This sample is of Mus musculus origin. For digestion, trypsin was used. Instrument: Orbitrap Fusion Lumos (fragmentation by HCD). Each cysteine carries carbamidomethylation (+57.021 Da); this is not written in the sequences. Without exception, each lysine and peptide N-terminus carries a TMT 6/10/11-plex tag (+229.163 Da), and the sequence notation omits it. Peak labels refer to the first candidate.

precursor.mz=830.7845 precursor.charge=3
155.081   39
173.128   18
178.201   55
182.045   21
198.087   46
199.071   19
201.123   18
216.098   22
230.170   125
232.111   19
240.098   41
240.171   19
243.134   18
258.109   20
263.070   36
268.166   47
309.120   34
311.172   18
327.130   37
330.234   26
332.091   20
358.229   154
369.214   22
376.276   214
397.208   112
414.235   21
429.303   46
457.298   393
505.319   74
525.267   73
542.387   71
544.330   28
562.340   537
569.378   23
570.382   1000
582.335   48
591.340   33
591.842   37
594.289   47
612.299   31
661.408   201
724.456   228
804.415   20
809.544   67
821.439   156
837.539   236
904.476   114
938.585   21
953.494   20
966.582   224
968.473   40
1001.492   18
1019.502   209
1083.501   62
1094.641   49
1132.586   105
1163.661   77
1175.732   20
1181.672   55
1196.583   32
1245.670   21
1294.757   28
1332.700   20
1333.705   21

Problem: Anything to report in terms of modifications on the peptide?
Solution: Yes. Reportable: oxidation on M13.

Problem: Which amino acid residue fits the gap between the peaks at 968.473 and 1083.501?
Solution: Gap 115.028: aspartate (D), residue mass 115.027.

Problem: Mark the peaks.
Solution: 155.081 -> internal-PG; 173.128 -> internal-SL-CO; 198.087 -> internal-QS-H2O; 201.123 -> internal-SL; 216.098 -> internal-QS; 230.170 -> whole tag; 240.098 -> internal-EQ-H2O; 243.134 -> internal-LE; 258.109 -> internal-EQ; 263.070 -> internal-DM[Oxidation]; 268.166 -> internal-IPG; 330.234 -> a1; 358.229 -> b1; 376.276 -> y1; 397.208 -> internal-PGLE; 429.303 -> a2; 457.298 -> b2; 505.319 -> y2; 525.267 -> internal-PGLEQ; 542.387 -> a3; 544.330 -> y3-H2O; 562.340 -> y3; 570.382 -> b3; 612.299 -> internal-PGLEQS; 661.408 -> y4; 724.456 -> b5; 804.415 -> y5-NH3; 809.544 -> a6; 821.439 -> y5; 837.539 -> b6; 904.476 -> y6-CH4SO; 938.585 -> a7; 966.582 -> b7; 968.473 -> y6; 1019.502 -> y7-CH4SO; 1083.501 -> y7; 1094.641 -> b8; 1132.586 -> y8-CH4SO; 1163.661 -> b9-H2O; 1181.672 -> b9; 1196.583 -> y8; 1245.670 -> parent^2; 1294.757 -> b10; 1332.700 -> y10-CH4SO; 1333.705 -> y10-CH4SO+i

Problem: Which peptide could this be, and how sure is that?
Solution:
- QVIPGLEQSLLDM[Oxidation]CVGEK, 99%

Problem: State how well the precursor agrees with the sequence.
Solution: The calculated value is m/z 830.7831, and the resulting error is +1.7 ppm.

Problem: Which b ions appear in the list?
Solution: b1, b2, b3, b5, b6, b7, b8, b9 and b10.

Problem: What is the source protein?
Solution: Peptidyl-prolyl cis-trans isomerase FKBP11 (Fkbp11, Q9D1M7), residues 91 to 108.

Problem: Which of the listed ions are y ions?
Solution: y1, y2, y3, y4, y5, y6, y7 and y8.